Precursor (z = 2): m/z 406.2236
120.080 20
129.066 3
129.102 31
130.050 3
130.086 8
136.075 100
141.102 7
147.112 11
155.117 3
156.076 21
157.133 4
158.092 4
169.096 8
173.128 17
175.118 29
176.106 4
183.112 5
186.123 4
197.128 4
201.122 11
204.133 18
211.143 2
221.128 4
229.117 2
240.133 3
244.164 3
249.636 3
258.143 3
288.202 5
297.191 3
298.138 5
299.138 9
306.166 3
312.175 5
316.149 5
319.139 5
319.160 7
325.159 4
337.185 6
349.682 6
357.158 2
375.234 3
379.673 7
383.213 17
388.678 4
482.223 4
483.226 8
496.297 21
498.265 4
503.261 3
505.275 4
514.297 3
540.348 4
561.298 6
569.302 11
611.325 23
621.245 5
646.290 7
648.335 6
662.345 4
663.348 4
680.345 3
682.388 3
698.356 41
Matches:
1. LSDIAHR (firm, 99%)
Monoisotopic mass: 810.4348 Da
Matched intensity: 33%
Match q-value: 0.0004
Specificity: one end was not made by the enzyme
Ions assigned:
m/z 698.356: y(6)
m/z 175.118: y(1)
m/z 611.325: y(5)
m/z 496.297: y(4)
m/z 173.128: a(2)
m/z 383.213: y(3)
m/z 201.122: b(2)
m/z 349.682: y(6)++
m/z 183.112: b(2)-H2O
m/z 298.138: b(3)-H2O
m/z 312.175: y(2)
m/z 316.149: b(3)
m/z 158.092: y(1)-NH3
m/z 680.345: y(6)-H2O
m/z 306.166: y(5)++

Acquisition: The analysed material came from Mus musculus. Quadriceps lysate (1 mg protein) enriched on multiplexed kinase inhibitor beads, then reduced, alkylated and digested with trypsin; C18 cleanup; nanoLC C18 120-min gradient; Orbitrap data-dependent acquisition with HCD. Experimental condition: strain: C57BL/6J; material: quadriceps muscle; extract: multiplexed kinase inhibitor bead enrichment. Peptides were produced with trypsin as the protease. For these measurements the instrument was Q Exactive HF and fragmentation was done by HCD.